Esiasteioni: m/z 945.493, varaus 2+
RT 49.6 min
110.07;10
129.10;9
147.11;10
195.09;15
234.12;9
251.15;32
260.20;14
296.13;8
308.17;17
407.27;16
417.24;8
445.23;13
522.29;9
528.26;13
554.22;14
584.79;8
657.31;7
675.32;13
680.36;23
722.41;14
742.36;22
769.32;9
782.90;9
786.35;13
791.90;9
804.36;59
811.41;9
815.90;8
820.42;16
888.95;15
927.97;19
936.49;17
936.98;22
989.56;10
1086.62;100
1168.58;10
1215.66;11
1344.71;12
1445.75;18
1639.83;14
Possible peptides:
1. LHGHTEEPPGLSLDFLK, firm
Mods: none | Chemical formula: C86H132N22O26 | Theoretical neutral mass: 1888.9683 Da | Bonds covered: 13 of 16 | Order not fixed by the main ion series: P9-L11, S12-L13
Explained peaks: y10 at 1086.62; b7 at 804.36; b2 at 251.15; p-NH3(2+) at 936.98; b14(2+) at 742.36; y13 at 1445.75; b3 at 308.17; p-H2O(2+) at 936.49; y3 at 407.27; y15(2+) at 820.42; int HG at 195.09; y16(2+) at 888.95; y6 at 722.41; y15 at 1639.83; y2 at 260.20; b4 at 445.23; b7-H2O at 786.35; b6 at 675.32; y12 at 1344.71; y11 at 1215.66; y9 at 989.56; imm. H at 110.07; y1 at 147.11; b11 at 1168.58; y1-H2O at 129.10; y4 at 522.29; y14(2+) at 791.90; y15-H2O(2+) at 811.41; y14-H2O(2+) at 782.90; a4 at 417.24; b15(2+) at 815.90; int GHT at 296.13; b11(2+) at 584.79; b6-H2O at 657.31

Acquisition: The sample material stems from Homo sapiens. Peptides were fragmented with HCD.